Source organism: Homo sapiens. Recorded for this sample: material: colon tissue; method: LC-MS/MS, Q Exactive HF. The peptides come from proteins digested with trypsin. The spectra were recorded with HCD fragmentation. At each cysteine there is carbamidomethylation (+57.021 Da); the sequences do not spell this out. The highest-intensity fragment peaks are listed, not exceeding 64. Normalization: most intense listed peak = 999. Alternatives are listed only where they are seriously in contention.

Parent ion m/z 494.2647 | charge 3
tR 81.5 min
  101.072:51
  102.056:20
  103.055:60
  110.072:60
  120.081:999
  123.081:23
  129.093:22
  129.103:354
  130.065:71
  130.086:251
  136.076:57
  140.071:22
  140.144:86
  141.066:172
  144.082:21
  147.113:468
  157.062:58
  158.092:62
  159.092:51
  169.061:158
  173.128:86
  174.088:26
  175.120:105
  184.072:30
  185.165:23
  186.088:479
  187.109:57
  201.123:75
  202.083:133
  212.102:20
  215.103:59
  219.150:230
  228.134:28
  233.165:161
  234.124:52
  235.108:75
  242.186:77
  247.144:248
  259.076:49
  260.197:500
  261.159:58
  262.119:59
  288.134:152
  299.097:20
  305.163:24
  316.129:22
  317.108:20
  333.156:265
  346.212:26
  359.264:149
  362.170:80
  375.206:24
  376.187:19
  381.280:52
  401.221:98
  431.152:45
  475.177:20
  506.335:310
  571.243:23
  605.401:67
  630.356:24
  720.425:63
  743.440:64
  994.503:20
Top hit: ANFLNSNDVFVLK, probability 0.99
Modifications: none | Calculated monoisotopic mass: 1479.7722 Da | Intensity explained: 77% | Organism: Homo sapiens | Residues the ladder does not order: A1-N2, L4-N7
Marked peaks:
- imm(F), 120.081
- y1-H2O, 129.103
- y1-NH3, 130.086
- y1, 147.113
- a2, 158.092
- b2-NH3, 169.061
- int(NS-CO), 174.088
- int(NS-H2O), 184.072
- b2, 186.088
- int(DV-CO), 187.109
- int(NS), 202.083
- int(DV), 215.103
- int(VF-CO), 219.150
- int(LN), 228.134
- int(FL-CO), 233.165
- int(NF-CO), 234.124
- y2-H2O, 242.186
- int(VF), 247.144
- y2, 260.197
- int(FL), 261.159
- int(NF), 262.119
- int(SND-H2O), 299.097
- a3, 305.163
- b3-NH3, 316.129
- int(SND), 317.108
- b3, 333.156
- int(VFV), 346.212
- y3, 359.264
- int(DVF), 362.170
- int(NFL), 375.206
- int(NSND), 431.152
- y4, 506.335
- y5, 605.401
- y6, 720.425